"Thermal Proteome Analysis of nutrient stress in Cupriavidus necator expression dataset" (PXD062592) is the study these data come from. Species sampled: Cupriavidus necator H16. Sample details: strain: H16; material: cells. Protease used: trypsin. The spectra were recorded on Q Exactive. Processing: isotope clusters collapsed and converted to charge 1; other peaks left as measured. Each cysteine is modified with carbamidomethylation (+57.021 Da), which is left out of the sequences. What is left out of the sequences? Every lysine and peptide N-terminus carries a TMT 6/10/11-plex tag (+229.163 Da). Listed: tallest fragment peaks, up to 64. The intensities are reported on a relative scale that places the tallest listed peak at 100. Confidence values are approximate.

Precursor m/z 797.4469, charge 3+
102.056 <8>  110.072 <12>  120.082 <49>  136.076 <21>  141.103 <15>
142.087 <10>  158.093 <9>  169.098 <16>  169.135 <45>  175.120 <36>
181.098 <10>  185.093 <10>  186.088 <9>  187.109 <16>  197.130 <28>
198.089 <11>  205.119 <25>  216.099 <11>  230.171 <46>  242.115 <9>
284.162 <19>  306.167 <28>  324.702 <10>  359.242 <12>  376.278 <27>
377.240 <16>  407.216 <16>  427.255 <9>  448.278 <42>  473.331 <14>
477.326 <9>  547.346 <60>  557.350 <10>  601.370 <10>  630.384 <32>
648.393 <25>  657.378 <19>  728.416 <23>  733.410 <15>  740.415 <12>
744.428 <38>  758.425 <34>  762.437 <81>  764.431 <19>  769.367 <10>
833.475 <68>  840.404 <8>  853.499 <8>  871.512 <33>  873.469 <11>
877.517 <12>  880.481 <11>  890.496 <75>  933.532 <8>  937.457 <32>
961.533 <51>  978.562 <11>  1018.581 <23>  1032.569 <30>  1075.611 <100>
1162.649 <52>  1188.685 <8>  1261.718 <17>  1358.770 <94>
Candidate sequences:
  FAVTNAGAAPVSPTLYLELAR, probability 99%
Molecular formula: C107[13C]4H177N26[15N]O31; Monoisotopic mass: 2389.3208 Da; Precursor mass error: -0.8 ppm; Bond coverage: 18 of 20; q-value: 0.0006; Organism: Cupriavidus necator; Neutral mass: 2389.319 Da
Peak annotations: 175.120 is y(1), 359.242 is y(3), 601.370 is y(5), 764.431 is y(6), 877.517 is y(7), 978.562 is y(8), 1075.611 is y(9), 1162.649 is y(10), 1261.718 is y(11), 1358.770 is y(12), 377.240 is b(1), 448.278 is b(2), 547.346 is b(3), 648.393 is b(4), 762.437 is b(5), 833.475 is b(6), 890.496 is b(7), 961.533 is b(8), 1032.569 is b(9), 158.093 is y(1)-NH3, 630.384 is b(4)-H2O, 744.428 is b(5)-H2O, 873.469 is b(7)-NH3, 933.532 is a(8), 141.103 is int. AP-CO, 169.098 is int. AP, 169.135 is int. PV-CO, 185.093 is int. SP, 186.088 is int. NA, 187.109 is int. VS, 197.130 is int. PV, 198.089 is int. TN-H2O, 216.099 is int. TN, 284.162 is int. PVS, 427.255 is int. LELA, 102.056 is imm. E, 120.082 is imm. F, 136.076 is imm. Y, 230.171 is intact tag